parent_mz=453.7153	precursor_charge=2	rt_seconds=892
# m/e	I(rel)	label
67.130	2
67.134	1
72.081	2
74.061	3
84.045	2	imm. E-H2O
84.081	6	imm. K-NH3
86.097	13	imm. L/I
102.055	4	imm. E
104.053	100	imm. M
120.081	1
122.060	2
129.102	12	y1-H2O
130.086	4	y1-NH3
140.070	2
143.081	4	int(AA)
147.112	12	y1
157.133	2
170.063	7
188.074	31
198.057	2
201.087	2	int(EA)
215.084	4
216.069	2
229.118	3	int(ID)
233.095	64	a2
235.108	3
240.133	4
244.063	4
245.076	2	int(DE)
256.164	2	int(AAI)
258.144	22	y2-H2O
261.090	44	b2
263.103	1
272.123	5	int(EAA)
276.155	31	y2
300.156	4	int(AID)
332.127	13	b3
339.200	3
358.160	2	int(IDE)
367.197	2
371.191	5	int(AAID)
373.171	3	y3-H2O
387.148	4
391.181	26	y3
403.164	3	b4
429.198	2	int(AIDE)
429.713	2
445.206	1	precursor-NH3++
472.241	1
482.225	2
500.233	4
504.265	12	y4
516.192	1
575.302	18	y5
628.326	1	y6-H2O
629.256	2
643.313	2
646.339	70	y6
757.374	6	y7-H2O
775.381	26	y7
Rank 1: MEAAIDEK - firm
PTMs: none; Chemical formula: C37H63N9O15S; Calculated monoisotopic mass: 905.4164 Da; Share of listed intensity explained: 85%; Residues whose order the peaks leave open: none

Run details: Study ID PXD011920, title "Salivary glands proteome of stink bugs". Protein digestion was performed with trypsin. The instrument was Q Exactive Plus.